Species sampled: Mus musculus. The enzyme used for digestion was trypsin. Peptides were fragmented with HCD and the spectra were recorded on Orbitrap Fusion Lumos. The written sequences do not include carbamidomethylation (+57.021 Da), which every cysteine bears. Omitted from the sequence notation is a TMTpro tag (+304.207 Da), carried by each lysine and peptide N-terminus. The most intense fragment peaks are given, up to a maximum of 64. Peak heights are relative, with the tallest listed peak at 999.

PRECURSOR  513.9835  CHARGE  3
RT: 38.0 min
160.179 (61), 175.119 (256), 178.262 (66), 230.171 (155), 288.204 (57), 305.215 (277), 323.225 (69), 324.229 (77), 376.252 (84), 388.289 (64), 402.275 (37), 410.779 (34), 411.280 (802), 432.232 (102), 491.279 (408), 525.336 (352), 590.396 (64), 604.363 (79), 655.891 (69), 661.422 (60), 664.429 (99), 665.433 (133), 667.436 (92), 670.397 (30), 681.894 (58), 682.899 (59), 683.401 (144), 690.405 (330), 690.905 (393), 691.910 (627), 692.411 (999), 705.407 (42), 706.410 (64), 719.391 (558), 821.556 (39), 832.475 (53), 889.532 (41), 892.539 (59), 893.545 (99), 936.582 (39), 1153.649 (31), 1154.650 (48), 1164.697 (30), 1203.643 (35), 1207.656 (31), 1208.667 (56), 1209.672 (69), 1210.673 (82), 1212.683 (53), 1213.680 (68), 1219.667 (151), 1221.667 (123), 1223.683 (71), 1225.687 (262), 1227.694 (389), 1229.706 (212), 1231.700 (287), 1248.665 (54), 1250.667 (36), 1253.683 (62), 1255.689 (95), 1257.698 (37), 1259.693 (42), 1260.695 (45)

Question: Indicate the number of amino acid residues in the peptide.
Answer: Number of residues: 8.

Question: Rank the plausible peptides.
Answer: ADIDLTKR, fairly confident, 90%; or ADLDITKR, doubtful, 10%

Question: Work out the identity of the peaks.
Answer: 175.119 (y1), 821.556 (y4), 411.280 (y4 2+), 936.582 (y5), 525.336 (y6 2+), 1164.697 (y7), 376.252 (b1), 491.279 (b2), 604.363 (b3), 719.391 (b4), 832.475 (b5), 590.396 (y2-NH3), 402.275 (y4-H2O 2+), 305.215 (intact tag)

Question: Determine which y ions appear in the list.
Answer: y1, y4, y5, y6 and y7.